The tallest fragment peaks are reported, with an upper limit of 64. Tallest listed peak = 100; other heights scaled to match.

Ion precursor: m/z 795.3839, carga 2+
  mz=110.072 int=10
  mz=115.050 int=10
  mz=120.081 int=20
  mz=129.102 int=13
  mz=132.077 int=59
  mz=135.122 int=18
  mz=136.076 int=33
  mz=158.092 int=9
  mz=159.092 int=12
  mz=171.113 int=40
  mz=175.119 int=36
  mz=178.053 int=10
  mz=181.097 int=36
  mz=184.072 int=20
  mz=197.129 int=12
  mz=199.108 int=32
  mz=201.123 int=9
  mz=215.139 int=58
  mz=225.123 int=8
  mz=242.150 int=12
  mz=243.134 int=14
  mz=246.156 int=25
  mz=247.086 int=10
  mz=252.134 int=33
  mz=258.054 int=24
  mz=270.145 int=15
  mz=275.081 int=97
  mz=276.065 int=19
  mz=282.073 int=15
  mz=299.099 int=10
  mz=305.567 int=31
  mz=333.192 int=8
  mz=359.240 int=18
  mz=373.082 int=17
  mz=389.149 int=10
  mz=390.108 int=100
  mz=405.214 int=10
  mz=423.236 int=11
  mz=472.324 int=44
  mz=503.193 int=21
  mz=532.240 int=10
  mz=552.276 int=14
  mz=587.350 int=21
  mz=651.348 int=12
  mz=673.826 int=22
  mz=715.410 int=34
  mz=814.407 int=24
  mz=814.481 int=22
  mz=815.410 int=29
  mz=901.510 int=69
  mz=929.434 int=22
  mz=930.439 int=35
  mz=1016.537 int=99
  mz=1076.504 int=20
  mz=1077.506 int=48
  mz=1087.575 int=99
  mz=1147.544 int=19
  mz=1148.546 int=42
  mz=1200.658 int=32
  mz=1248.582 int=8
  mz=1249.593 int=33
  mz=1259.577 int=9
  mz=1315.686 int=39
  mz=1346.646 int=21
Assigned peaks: y1 175.119; y2 246.156; y3 359.240; y4 472.324; y5 587.350; y6 715.410; y7 814.481; y8 901.510; y9 1016.537; y10 1087.575; y11 1200.658; y12 1315.686; b2 275.081; b3 390.108; b4 503.193; y1-NH3 158.092; b2-NH3 258.054; b3-NH3 373.082; a2 247.086; int C[Carbamidomethyl]D 276.065; int C[Carbamidomethyl]DL 389.149
Sequence: NC[Carbamidomethyl]DLADSVQDLLAR [0.99]
Modified residues: carbamidomethylation on C2
Elemental formula: C64H108N20O25S
Bond coverage: 12 of 13
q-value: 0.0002
Protein match: Tenascin-N (Tnn, Q80Z71)
Position in protein: 98-111
Neutral mass: 1588.753 Da

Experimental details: Taxon: Mus musculus. Sample conditions: treatment: pulsed SILAC heavy lysine diet. The enzyme used for digestion was trypsin. Method used for fragmentation: HCD.